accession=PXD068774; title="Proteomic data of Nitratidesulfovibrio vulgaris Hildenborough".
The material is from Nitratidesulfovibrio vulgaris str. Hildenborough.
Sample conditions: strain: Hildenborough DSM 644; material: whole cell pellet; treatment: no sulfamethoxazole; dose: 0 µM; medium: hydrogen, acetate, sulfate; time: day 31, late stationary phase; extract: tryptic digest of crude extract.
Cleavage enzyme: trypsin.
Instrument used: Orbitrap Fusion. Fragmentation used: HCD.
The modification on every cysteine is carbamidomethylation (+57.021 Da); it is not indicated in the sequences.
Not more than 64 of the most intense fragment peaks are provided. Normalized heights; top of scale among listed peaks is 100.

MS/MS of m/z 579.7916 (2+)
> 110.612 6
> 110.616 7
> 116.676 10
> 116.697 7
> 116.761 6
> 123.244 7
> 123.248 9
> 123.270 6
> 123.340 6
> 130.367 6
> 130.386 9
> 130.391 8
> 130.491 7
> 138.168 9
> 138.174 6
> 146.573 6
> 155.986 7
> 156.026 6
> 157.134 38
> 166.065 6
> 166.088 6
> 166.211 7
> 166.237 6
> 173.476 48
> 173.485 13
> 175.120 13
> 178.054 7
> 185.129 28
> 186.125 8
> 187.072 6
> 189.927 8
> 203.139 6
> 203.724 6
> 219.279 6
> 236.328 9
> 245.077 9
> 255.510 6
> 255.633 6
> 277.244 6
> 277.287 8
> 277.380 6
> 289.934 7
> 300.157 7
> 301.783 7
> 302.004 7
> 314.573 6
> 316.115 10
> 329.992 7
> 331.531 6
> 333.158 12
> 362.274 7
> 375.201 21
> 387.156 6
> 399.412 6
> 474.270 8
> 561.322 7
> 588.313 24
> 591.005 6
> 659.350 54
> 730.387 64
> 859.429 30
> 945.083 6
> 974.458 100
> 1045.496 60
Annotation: [(157.13, "a_2"), (175.12, "y_1"), (185.13, "b_2"), (187.07, "internal AD"), (245.08, "internal DE"), (300.16, "b_3"), (316.12, "internal ADE"), (375.20, "y_3"), (387.16, "internal ADEA"), (474.27, "y_4"), (588.31, "y_5"), (659.35, "y_6"), (730.39, "y_7"), (859.43, "y_8"), (974.46, "y_9"), (1045.50, "y_10")]
Suggested sequence: IADEAANVAER (0.99)
PTMs: none; Formula: C47H79N15O19; Precursor mass error: +0.8 ppm; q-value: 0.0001